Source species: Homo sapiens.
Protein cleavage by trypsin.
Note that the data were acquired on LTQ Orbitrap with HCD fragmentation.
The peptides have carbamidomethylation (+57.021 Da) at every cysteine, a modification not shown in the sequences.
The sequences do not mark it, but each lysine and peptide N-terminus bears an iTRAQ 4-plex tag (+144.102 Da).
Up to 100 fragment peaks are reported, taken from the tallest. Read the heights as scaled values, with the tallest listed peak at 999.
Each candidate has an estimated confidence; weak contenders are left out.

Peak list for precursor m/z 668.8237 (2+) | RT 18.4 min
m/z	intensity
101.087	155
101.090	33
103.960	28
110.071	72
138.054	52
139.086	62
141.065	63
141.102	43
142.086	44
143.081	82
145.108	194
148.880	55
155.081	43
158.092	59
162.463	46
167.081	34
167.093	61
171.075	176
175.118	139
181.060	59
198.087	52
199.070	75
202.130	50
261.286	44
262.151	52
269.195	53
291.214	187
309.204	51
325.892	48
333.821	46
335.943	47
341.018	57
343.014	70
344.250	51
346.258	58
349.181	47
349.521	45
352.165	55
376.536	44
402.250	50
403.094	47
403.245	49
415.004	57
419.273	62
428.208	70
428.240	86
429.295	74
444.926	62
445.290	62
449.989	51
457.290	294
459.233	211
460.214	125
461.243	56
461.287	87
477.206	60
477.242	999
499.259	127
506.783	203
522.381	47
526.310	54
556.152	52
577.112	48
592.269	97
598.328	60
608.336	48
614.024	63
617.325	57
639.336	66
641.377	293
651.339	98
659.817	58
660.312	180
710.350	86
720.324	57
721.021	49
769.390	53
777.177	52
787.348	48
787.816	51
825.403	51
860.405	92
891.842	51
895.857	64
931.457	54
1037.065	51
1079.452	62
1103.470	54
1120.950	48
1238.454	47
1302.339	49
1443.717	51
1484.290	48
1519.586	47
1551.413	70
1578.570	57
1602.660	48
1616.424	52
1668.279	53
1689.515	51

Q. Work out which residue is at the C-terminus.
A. Arginine (R)

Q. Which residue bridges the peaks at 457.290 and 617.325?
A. With a residue mass of 160.031, cysteine (C) with carbamidomethylation matches the gap of 160.035.

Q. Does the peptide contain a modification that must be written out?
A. No, nothing to report.

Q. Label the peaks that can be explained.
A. y1 175.12, y2 262.15, y3 349.18, y4 477.24, y5 592.27, y6 720.32, y9 1079.45, b3 457.29, b4 617.33, b6 860.41, y1-NH3 158.09, y4-H2O 459.23, y4-NH3 460.21, a3 429.30, parent-H2O²⁺ 659.82, parent-NH3²⁺ 660.31, tag ion 145.11

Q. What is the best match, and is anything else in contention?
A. LAQCQDQSSR - 99%

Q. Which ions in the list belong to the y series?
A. y1, y2, y3, y4, y5, y6 and y9.

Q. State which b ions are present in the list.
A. b3, b4 and b6.